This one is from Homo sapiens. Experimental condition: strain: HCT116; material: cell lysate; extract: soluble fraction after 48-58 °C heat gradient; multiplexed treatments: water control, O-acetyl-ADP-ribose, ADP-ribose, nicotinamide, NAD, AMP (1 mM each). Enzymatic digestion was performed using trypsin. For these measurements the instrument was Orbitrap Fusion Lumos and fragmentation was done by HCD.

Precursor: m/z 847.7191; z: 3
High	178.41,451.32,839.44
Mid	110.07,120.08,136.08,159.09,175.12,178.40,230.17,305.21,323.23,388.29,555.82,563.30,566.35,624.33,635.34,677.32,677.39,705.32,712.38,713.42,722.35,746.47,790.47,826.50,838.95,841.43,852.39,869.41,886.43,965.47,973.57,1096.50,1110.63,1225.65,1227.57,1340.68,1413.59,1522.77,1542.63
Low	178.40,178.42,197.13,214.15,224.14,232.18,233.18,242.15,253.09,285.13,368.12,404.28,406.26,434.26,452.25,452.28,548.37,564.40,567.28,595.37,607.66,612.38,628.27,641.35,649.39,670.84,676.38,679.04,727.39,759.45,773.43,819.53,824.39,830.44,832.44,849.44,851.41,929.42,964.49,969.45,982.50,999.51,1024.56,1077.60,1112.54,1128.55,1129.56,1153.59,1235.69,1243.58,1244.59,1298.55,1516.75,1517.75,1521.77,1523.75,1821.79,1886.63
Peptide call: (tmtpro)-FGDFDIEDSDSC(cam)HFNYLR (confidence 0.99)
PTMs: a TMTpro tag on the N-terminus and carbamidomethylation on C12; Chemical formula: C106[13C]7H158N26[15N]2O37S; Mass error: +4.6 ppm; Explained intensity: 17%; Backbone bonds with an ion: 10 of 17; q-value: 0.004; Source protein: Discoidin, CUB and LCCL domain-containing protein 2 (DCBLD2, Q96PD2); Protein's organism: Homo sapiens
Ion assignments: 886.43 [b5]; 110.07 [H immonium]; 624.33 [b3]; 120.08 [F immonium]; 1413.59 [y11]; 136.08 [Y immonium]; 1096.50 [y8]; 175.12 [y1]; 1542.63 [y12]; 712.38 [y5]; 305.21 [whole tag]; 1298.55 [y10]; 452.28 [b1]; 849.44 [y6]; 999.51 [b6]; 1244.59 [b8 isotope]; 1129.56 [b7 isotope]; 1243.58 [b8]; 1128.55 [b7]